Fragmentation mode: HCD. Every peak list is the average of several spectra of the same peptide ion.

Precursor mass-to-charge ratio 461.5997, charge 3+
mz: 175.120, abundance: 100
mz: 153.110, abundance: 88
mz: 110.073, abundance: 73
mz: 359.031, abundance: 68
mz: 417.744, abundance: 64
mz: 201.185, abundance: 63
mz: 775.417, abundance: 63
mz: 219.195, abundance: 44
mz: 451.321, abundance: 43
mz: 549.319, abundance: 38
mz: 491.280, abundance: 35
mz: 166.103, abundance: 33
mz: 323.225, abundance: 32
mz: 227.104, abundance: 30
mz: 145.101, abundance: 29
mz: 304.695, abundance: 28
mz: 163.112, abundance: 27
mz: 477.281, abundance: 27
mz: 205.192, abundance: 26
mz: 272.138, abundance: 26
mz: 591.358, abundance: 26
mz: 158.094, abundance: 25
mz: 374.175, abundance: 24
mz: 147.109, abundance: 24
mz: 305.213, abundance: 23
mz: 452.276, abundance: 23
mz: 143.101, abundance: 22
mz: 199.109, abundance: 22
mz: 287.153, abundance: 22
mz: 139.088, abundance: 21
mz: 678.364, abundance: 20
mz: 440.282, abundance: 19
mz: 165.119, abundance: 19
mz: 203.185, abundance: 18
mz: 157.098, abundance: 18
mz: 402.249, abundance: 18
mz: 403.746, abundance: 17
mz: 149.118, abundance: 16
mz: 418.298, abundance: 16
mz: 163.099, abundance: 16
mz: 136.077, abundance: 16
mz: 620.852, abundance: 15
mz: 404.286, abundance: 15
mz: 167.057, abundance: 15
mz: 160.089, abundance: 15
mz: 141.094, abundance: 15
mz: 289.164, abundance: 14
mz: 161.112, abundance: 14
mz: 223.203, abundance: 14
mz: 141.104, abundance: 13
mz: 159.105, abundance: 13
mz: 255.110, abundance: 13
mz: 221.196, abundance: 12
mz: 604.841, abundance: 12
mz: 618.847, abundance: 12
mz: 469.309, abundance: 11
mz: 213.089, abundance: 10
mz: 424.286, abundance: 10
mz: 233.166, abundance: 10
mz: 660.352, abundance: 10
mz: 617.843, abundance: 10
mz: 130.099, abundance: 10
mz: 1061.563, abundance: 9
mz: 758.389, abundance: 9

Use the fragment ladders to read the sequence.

Precursor (3+) at m/z 461.5997: neutral mass 1381.777 Da.

y ions in order from the C-terminus, measured from water plus a proton (19.018):
y1 175.120: +156.102 = R
y2 289.164: +114.044 = N
y3 402.249: +113.085 = L/I
y4 549.319: +147.070 = F
y5 678.364: +129.045 = E
y6 775.417: +97.053 = P
Between the last y ion and the whole peptide (MH+): 607.37 = a gap (could be F + R, after taking off the terminal +304.21, in either order)

So far the sequence reads [607.37]PEFLNR, with masses in place of the unread parts. Leu and Ile weigh the same, so both are written L.

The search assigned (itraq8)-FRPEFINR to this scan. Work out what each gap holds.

607.37 = (itraq8)-FR (calculated 607.375)
Total: 1381.777 Da calculated, 1381.777 Da from the precursor.

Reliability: firm, 99%
Fragment annotation:
y1-NH3 158.094
y1 175.120
y2-NH3 272.138
y2 289.164
b2++ 304.695
intact tag 305.213
internal PEF 374.175
y3 402.249
b4++ 417.744
a1 424.286
b5++ 491.280
y4 549.319
b2-NH3 591.358
b7++ 604.841
y5-H2O 660.352
y5 678.364
y6-NH3 758.389
y6 775.417